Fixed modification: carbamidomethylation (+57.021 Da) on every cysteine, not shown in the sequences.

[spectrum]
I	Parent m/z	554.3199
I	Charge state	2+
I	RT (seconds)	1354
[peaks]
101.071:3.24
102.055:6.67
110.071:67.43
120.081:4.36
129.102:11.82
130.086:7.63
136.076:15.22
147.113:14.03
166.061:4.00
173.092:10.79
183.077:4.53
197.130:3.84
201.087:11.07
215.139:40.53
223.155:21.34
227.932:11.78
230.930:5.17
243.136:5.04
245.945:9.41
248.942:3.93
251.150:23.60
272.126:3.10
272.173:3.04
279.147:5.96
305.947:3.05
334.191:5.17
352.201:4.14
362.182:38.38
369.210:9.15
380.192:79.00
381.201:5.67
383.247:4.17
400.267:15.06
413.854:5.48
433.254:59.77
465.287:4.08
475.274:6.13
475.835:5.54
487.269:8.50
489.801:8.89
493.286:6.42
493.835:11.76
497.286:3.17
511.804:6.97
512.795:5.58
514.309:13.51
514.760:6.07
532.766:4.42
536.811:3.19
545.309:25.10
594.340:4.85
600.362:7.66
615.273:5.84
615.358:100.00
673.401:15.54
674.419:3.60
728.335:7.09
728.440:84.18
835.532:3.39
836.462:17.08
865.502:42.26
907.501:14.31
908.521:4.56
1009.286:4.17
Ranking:
1. EIHITNPRK | 99%
Calculated monoisotopic mass: 1106.6196 Da
Matched intensity: 71%
From protein: TBC1 domain family member 5 (TBC1D5, Q92609)
Protein's organism: Homo sapiens
Precursor neutral mass: 1106.625 Da
Labelled peaks: {"147.113": "y1", "400.267": "y3", "514.309": "y4", "615.358": "y5", "728.440": "y6", "865.502": "y7", "433.254": "y7^2", "489.801": "y8^2", "243.136": "b2", "380.192": "b3", "129.102": "y1-H2O", "130.086": "y1-NH3", "497.286": "y4-NH3", "362.182": "b3-H2O", "475.274": "b4-H2O", "102.055": "a1", "215.139": "a2", "352.201": "a3", "545.309": "p-H2O^2", "223.155": "int(IH-CO)", "251.150": "int(IH)", "110.071": "H immonium"}

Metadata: Taxon: Homo sapiens. Enzyme used for proteolysis: trypsin. Acquired with HCD fragmentation.